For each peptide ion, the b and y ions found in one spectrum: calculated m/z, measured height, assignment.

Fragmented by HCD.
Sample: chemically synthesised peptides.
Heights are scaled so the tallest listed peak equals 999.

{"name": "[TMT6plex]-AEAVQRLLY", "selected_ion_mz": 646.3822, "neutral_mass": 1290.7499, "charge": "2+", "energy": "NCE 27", "masses": [555.8453,442.7612,600.3555,499.3032,430.2499,862.5145,991.5571,501.2870,301.2073,564.3504,295.1652,728.4140,692.4090,791.4774,182.0812], "heights": [999,450,340,270,210,200,160,150,120,100,90,90,60,60,30], "ann": ["b8 2+","b6 2+","b4","b7 2+","b2","y7","y8","b3","b1","y4","y2","b5","y5","y6","y1"]}

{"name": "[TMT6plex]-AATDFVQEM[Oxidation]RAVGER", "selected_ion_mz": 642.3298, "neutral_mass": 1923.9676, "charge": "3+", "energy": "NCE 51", "masses": [588.3190,175.1190,301.2073,372.2444,735.3875,531.2885,361.1830,473.2921,460.2514,834.4559,344.1985,181.0951,304.1616,962.5145], "heights": [999,460,230,180,180,140,110,110,90,50,30,20,20,20], "ann": ["b4","y1","b1","b2","b5","y5","y3","b3","y4","b6","y6 2+","y3 2+","y2","b7"]}

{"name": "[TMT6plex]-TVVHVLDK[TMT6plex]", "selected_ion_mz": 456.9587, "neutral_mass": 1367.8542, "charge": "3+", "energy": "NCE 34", "masses": [333.7104,529.3547,604.3867,491.3027,376.2757,430.2863,703.4551,383.2447,666.4136,331.2179,420.7607,439.7867,497.3002], "heights": [999,829,509,330,310,200,140,120,120,40,40,20,20], "ann": ["b4 2+","b3","y3","y2","y1","b2","y4","b5 2+","b4","b1","y5 2+","b6 2+","b7 2+"]}

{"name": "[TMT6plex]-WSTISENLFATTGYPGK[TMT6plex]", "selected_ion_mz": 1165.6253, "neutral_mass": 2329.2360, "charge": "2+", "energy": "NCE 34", "masses": [530.3500,1047.5309,717.4133,604.3292,750.4348,952.5301,416.2495,1023.5672,1307.6833,376.2757,1160.6149,851.4824,1170.6356,693.4133,804.4453,933.4879,1378.7205,503.2816,1283.7197,1397.7626,1613.8373,1479.7681,1800.9006,433.2972,1526.8052,1915.0010], "heights": [999,220,200,190,170,170,160,140,140,130,130,120,120,110,100,100,100,80,60,50,50,40,30,20,20,20], "ann": ["y3","b7","b4","b3","y5","y7","b1","y8","b9","y1","b8","y6","y9","y4","b5","b6","b10","b2","y10","y11","y13","b11","b14","y2","y12","y16"]}

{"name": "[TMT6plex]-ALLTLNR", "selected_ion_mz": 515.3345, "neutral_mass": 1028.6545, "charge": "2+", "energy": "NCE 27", "masses": [175.1190,628.4232,855.5501,527.3754,741.5072,729.4617,301.2073,414.2914,616.3777,503.2936,289.1619,402.2459], "heights": [999,649,569,529,490,460,430,380,230,200,80,70], "ann": ["y1","b4","b6","b3","b5","y6","b1","b2","y5","y4","y2","y3"]}

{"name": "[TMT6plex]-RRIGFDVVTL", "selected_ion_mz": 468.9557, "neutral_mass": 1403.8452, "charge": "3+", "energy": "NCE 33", "masses": [487.7903,537.3245,586.8587,233.1496,132.1019,637.3826], "heights": [999,539,380,230,150,50], "ann": ["b6 2+","b7 2+","b8 2+","y2","y1","b9 2+"]}

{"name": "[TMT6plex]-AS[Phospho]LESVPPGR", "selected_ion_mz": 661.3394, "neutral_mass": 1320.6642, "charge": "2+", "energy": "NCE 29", "masses": [612.3464,426.2459,175.1190,301.2073,710.3323,854.4730,468.2057,525.3143,741.3890], "heights": [999,110,30,20,20,20,10,10,10], "ann": ["y6","y4","y1","b1","b4","y8","b2","y5","y7"]}

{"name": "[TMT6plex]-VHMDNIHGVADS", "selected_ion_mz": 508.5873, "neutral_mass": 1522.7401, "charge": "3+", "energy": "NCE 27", "masses": [567.2898,709.8560,616.8240,652.3426,466.2975,106.0499,538.7791,221.0768,356.6861,939.4919,413.7076,233.6524,470.2496,329.2386,826.4079,712.3650,927.4166,292.1139,299.1726,585.2627,812.3897,1058.4572,448.2038], "heights": [999,813,514,385,357,342,328,271,214,214,200,171,128,100,71,57,57,43,43,43,29,29,14], "ann": ["b8 2+","b11 2+","b9 2+","b10 2+","b2","y1","b7 2+","y2","b4 2+","b6","b5 2+","b2 2+","b6 2+","b1","b5","b4","y9","y3","b3 2+","y6","y8","y10","y5"]}

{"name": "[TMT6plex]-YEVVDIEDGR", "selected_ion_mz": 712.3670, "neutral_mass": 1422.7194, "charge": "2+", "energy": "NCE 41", "masses": [232.1404,835.4399,522.2761,589.2940,621.3445,175.1190,393.2336,347.1674,720.4130,902.4578,704.3210,803.3893,948.5240,1031.5004,476.2100,1192.5935,1249.6150,1077.5665], "heights": [999,440,400,320,270,150,140,120,80,50,40,40,30,30,20,20,20,10], "ann": ["y2","b5","b2","y5","b3","y1","b1","y3","b4","y8","y6","y7","b6","y9","y4","b8","b9","b7"]}

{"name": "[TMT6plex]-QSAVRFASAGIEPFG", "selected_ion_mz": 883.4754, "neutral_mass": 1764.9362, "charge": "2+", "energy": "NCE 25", "masses": [723.8987,320.1605,1446.7903,845.9594,772.4252,659.3774,1317.7477,223.1077,358.2288,449.2031,574.3247,1147.6421,602.8354,989.5730,1408.7219,615.3663,777.3777,1151.5844,1321.6899], "heights": [999,490,290,250,120,110,90,80,50,50,50,50,30,30,30,20,20,20,20], "ann": ["b12 2+","y3","b12","b14 2+","b13 2+","b11 2+","b11","y2","b1","y4","b9 2+","b9","b10 2+","b7","y14","b4","y8","y11","y13"]}

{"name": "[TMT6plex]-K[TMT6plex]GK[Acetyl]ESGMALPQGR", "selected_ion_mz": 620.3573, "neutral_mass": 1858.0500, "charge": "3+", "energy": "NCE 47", "masses": [544.3292,457.2518,175.1190,609.8495,515.8185,472.3025,645.3680,407.7812,232.1404,916.4669,641.3729,570.3358,360.1990,829.4349,1272.6365,229.1295,294.2177,587.4281,322.7284,1045.5095,772.4134,1087.6511,1030.6298,1218.6917,644.4496,701.9100,814.5551,943.5977,1215.6150], "heights": [999,589,480,470,320,250,220,190,150,150,130,120,80,80,70,60,60,60,50,50,40,40,30,30,20,20,20,20,20], "ann": ["b6 2+","y4","y1","b7 2+","b5 2+","b4 2+","b8 2+","b3 2+","y2","y9","y6","y5","y3","y8","y12","y4 2+","b1 2+","b1","b2 2+","y10","y7","b6","b5","b7","b2","b9 2+","b3","b4","y11"]}

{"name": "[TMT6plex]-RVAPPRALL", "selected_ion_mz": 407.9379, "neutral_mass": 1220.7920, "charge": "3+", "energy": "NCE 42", "masses": [278.6920,193.6393,327.2184,569.3770,666.4297,132.1019,375.7448,386.2713,556.3768,737.4669,836.5353,243.1735,472.3242,245.1860,333.7185,485.3397,750.4824,453.7954,653.4296], "heights": [999,948,845,679,448,384,307,192,128,128,115,90,90,64,51,51,51,38,13], "ann": ["b3 2+","b1 2+","b4 2+","y5","y6","y1","b5 2+","b1","b3","y7","y8","b2 2+","y4","y2","y6 2+","b2","b5","b6 2+","b4"]}

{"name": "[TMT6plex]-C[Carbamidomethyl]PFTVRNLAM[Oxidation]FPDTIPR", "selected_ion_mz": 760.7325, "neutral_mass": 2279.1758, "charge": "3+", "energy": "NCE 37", "masses": [486.3035,390.2009,272.1717,698.3832,175.1190,897.9471,735.3697,495.7733,644.8553,845.4516,834.4381,718.3730,634.3220,945.9984,948.4709,552.7947,601.3304,791.9072,385.2558,349.6952,609.3367,897.4720], "heights": [999,420,250,190,170,160,140,120,110,100,90,80,70,70,70,60,60,60,50,40,30,20], "ann": ["y4","b1","y2","y6","y1","b13 2+","b4","b6 2+","b9 2+","y7","b5","b10 2+","b3","y16 2+","b14 2+","b7 2+","y5","b11 2+","y3","y6 2+","b8 2+","y15 2+"]}

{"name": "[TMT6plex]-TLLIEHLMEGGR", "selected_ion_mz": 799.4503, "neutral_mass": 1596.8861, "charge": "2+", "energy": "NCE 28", "masses": [557.3860,670.4701,444.3019,289.1619,928.4305,331.2179,1041.5146,1154.5986,1267.6827,1309.7388,936.5716,525.3315,175.1190,468.7894,662.3290,549.2449,1049.6556,655.3730,683.8837,1423.7816,590.8517], "heights": [999,969,739,699,589,579,569,450,420,280,260,230,210,210,200,170,170,150,140,110,100], "ann": ["b3","b4","b2","y3","y8","b1","y9","y10","y11","b9","b6","b7 2+","y1","b6 2+","y6","y5","b7","b9 2+","b10 2+","b11","b8 2+"]}